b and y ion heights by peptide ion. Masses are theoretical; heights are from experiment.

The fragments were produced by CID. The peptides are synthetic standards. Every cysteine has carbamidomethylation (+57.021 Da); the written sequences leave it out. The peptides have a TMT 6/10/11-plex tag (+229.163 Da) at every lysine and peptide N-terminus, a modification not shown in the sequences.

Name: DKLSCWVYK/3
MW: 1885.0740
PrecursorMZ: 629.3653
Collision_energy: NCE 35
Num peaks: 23
345.197 20 b1
351.731 7 b2^2
376.276 26 y1
408.273 18 b3^2
451.789 23 b4^2
492.762 1 y5^2
531.805 74 b5^2
539.339 100 y2
624.844 5 b6^2
638.407 34 y3
674.378 91 b7^2
702.455 2 b2
755.910 21 b8^2
771.449 43 y8^2
815.539 4 b3
824.487 20 y4
902.571 4 b4
984.517 8 y5
1062.602 2 b5
1071.549 10 y6
1184.634 3 y7
1248.681 2 b6
1347.750 2 b7

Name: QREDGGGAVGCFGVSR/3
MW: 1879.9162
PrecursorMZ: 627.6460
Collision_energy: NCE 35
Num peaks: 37
257.669 5 b2^2
262.151 2 y2
322.190 10 b3^2
358.229 8 b1
361.219 2 y3
363.174 2 y6^2
379.703 100 b4^2
408.214 8 b5^2
418.241 10 y4
436.725 10 b6^2
465.236 15 b7^2
476.737 2 y9^2
500.754 32 b8^2
505.248 10 y10^2
514.330 8 b2
533.759 8 y11^2
550.288 35 b9^2
562.269 15 y12^2
565.309 25 y5
619.783 8 y13^2
643.372 5 b3
658.814 12 b11^2
725.340 12 y6
732.349 12 b12^2
758.399 10 b4
760.859 45 b13^2
762.355 8 y15^2
782.361 52 y7
810.393 22 b14^2
853.910 32 b15^2
872.442 2 b6
881.430 15 y8
952.467 5 y9
1000.501 8 b8
1009.488 5 y10
1099.569 8 b9
1123.531 40 y12

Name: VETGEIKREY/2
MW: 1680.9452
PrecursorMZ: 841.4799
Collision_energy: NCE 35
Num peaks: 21
329.239 5 b1
458.281 12 b2
467.225 2 y3
469.287 1 y5^2
559.329 4 b3
562.319 1 y7^2
608.371 4 b7^2
612.843 16 y8^2
616.350 4 b4
677.364 4 y9^2
686.422 23 b8^2
745.393 17 b5
750.943 100 b9^2
824.483 16 y4
858.477 3 b6
937.567 16 y5
1066.609 2 y6
1123.631 8 y7
1215.735 3 b7
1224.679 15 y8
1353.721 14 y9

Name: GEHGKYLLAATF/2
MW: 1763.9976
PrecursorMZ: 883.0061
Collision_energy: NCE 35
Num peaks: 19
416.234 5 b2
553.293 5 b3
565.822 12 b6^2
610.315 2 b4
622.364 28 b7^2
635.376 2 y6
675.393 1 y10^2
678.906 83 b8^2
714.424 100 b9^2
739.914 1 y11^2
749.943 97 b10^2
798.440 1 y7
800.467 39 b11^2
967.573 2 b5
1130.636 2 b6
1212.719 4 y9
1243.720 3 b7
1349.778 3 y10
1356.804 1 b8

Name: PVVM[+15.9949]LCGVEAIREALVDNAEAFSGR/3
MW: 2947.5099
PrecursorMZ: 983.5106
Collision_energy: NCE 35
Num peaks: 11
537.278 12 y5
851.401 75 y8
859.945 38 y16^2
942.518 12 b15^2
966.428 25 y9
1049.566 100 b17^2
1139.068 12 y21^2
1206.627 25 b20^2
1230.642 25 b9
1262.120 12 y23^2
1387.706 12 b24^2

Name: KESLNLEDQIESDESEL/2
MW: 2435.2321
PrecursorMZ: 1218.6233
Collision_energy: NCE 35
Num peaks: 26
587.428 6 b1
679.278 1 y6
694.395 48 b8^2
716.471 10 b2
758.425 45 b9^2
803.503 4 b3
808.321 3 y7
814.967 29 b10^2
879.488 33 b11^2
916.587 9 b4
921.405 1 y8
923.004 11 b12^2
980.517 100 b13^2
1030.630 22 b5
1045.039 54 b14^2
1049.463 5 y9
1088.555 14 b15^2
1143.714 35 b6
1153.076 62 b16^2
1164.490 1 y10
1272.756 24 b7
1387.783 59 b8
1515.842 16 b9
1520.660 1 y13
1628.926 17 b10
1757.969 8 b11

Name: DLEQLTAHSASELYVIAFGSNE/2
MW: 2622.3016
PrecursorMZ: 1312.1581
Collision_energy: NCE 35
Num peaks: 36
458.281 2 b2
553.225 6 y5
587.324 7 b3
624.262 8 y6
691.859 6 b11^2
715.382 11 b4
737.346 7 y7
756.381 33 b12^2
812.923 49 b13^2
828.466 12 b5
836.415 3 y8
894.454 100 b14^2
929.514 19 b6
943.989 60 b15^2
954.971 1 y18^2
999.478 4 y9
1000.551 50 b7
1019.000 1 y19^2
1036.049 60 b17^2
1109.583 14 b18^2
1112.562 1 y10
1137.610 22 b8
1140.063 1 y21^2
1181.610 4 b20^2
1224.642 10 b9
1238.631 11 b21^2
1295.679 4 b10
1382.711 3 b11
1511.754 11 b12
1623.765 6 y15
1624.838 22 b13
1694.802 2 y16
1787.901 18 b14
1795.850 2 y17
1886.970 24 b15
2000.054 16 b16

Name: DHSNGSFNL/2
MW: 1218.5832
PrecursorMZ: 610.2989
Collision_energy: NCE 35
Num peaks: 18
246.145 6 y2
342.169 2 b4^2
345.197 3 b1
370.680 7 b5^2
393.213 4 y3
414.196 18 b6^2
482.256 14 b2
487.730 16 b7^2
537.267 26 y5
544.752 100 b8^2
569.288 10 b3
651.310 3 y6
683.331 12 b4
738.342 4 y7
740.352 6 b5
827.385 13 b6
875.401 2 y8
974.453 21 b7

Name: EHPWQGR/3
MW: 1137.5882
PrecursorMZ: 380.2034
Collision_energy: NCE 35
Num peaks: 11
232.140 2 y2
248.639 4 b2^2
297.166 1 b3^2
322.169 100 y5^2
359.213 16 b1
360.199 22 y3
390.699 2 y6^2
454.235 1 b5^2
496.272 63 b2
546.278 10 y4
643.331 4 y5

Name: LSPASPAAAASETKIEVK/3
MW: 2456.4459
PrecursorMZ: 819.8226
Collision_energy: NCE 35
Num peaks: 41
343.254 21 b1
359.239 1 y4^2
376.276 17 y1
430.286 27 b2
475.344 20 y2
537.868 4 y5^2
588.392 23 y6^2
598.376 9 b4
604.387 14 y3
652.913 6 y7^2
685.408 18 b5
696.429 11 y8^2
717.471 18 y4
731.948 10 y9^2
767.466 13 y10^2
802.985 6 y11^2
838.503 2 y12^2
853.498 4 b7
870.998 30 b14^2
887.030 51 y13^2
924.535 6 b8
927.540 21 b15^2
930.546 16 y14^2
966.064 9 y15^2
992.062 54 b16^2
995.572 4 b9
1014.591 100 y16^2
1041.596 31 b17^2
1058.107 86 y17^2
1066.609 4 b10
1074.729 5 y5
1153.641 3 b11
1175.776 6 y6
1282.684 10 b12
1304.819 3 y7
1383.732 1 b13
1391.851 7 y8
1462.888 4 y9
1533.925 3 y10
1740.990 1 b14
1773.052 1 y13

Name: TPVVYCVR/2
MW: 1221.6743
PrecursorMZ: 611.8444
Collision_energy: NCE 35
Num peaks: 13
175.119 2 y1
274.187 2 y2
331.218 36 b1
434.218 2 y3
527.339 8 b3
597.281 6 y4
626.407 16 b4
696.350 5 y5
789.471 10 b5
795.418 2 y6
892.471 100 y7
949.501 9 b6
1048.570 8 b7

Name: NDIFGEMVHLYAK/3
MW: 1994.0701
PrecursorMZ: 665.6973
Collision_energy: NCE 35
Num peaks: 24
376.276 17 y1
430.763 18 y5^2
447.313 30 y2
459.240 7 b2
480.297 2 y6^2
545.818 6 y7^2
572.324 5 b3
610.376 97 y3
636.816 100 b9^2
638.850 10 y9^2
693.358 46 b10^2
712.384 3 y10^2
719.393 5 b4
723.460 49 y4
768.926 6 y11^2
774.890 24 b11^2
776.414 7 b5
810.408 12 b12^2
826.439 3 y12^2
860.519 17 y5
905.457 20 b6
959.588 2 y6
1036.497 18 b7
1135.566 43 b8